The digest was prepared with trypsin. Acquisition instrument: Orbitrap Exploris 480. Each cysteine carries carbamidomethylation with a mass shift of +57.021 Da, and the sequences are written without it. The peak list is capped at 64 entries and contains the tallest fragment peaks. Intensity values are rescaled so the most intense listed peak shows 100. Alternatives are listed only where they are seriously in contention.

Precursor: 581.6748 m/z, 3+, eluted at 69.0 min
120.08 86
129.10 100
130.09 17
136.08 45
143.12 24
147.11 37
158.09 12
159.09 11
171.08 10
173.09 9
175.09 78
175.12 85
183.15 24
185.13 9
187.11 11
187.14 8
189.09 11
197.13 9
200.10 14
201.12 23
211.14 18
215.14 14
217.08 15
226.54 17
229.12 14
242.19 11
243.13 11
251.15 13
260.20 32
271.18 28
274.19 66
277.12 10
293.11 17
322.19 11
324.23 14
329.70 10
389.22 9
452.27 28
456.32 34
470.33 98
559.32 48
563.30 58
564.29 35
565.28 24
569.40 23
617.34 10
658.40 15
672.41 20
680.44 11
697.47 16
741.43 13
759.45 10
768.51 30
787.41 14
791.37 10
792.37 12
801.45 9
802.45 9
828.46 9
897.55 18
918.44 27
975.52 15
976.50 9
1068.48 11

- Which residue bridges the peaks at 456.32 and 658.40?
  Taking the difference yields 202.08, in agreement with tryptophan (W) with oxidation, residue mass 202.07.

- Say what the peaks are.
  147.11  y1+ +K
260.20  y2+ +L
187.14  y3++ +I
470.33  y4+ +P
569.40  y5+ +V
697.47  y6+ +Q
768.51  y7+ +A
897.55  y8+ +E
242.19  b2+ +KI
456.32  b4+ +TI
658.40  b5+ +W[+15.9949]
329.70  b5++
759.45  b6+ +T
975.52  b8+ +SE
129.10  y1-H2O+
130.09  y1-NH3+
680.44  y6-NH3+
741.43  b6-H2O+
828.46  b7-H2O+
324.23  internal PIL
159.09  imm(W)

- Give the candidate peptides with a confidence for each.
  KITIW[+15.9949]TSEAQVPILK (probable, 90%)